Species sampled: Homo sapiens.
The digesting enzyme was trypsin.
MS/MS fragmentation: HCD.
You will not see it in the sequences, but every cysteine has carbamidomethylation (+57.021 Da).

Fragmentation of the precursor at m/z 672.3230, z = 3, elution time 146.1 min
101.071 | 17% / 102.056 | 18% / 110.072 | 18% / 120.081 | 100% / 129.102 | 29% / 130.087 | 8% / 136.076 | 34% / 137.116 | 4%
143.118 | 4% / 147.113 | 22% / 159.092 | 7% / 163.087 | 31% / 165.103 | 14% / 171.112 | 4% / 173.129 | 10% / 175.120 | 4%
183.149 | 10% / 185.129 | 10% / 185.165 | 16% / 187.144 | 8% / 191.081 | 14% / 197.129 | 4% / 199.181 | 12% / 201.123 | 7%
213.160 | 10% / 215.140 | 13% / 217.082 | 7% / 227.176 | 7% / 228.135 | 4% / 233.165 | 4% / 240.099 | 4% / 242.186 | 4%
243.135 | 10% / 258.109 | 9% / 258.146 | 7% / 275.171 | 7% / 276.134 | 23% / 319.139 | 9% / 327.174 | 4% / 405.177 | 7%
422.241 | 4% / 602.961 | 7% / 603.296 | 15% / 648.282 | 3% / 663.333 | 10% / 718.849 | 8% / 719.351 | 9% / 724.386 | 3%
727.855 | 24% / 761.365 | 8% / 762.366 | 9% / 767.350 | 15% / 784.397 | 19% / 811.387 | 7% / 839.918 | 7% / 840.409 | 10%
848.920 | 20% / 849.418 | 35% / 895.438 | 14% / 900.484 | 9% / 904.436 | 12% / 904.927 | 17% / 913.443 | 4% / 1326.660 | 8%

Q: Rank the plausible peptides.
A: [+43.0058]-FQELESETLKSEEFQK
Est. probability: 99%

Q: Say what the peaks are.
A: imm F at 120.081 | y14++ 13C at 849.418 | a1 at 163.087 | y1-H2O at 129.102 | y12++ at 727.855 | int. FQ at 276.134 | y1 at 147.113 | y14++ at 848.920 | y13++ at 784.397 | imm E at 102.056 | imm Q at 101.071 | y6 at 767.350 | b1 at 191.081 | int. TL at 215.140 | y15-NH3++ at 904.436 | y14-NH3++ at 840.409 | int. EL at 243.135 | y11++ at 663.333 | y12-H2O++ 13C at 719.351 | int. QE at 258.109 | b2 at 319.139 | int. TL-CO at 187.144 | y1-NH3 at 130.087 | y12-H2O++ at 718.849 | y2-NH3 at 258.146 | y14-H2O++ at 839.918 | y2 at 275.171 | int. EFQ at 405.177 | int. ES at 217.082 | int. LK at 242.186 | int. TL-H2O at 197.129 | int. QE-H2O at 240.099 | y3 at 422.241

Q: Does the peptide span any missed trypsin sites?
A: 1; cleavage was missed after K10.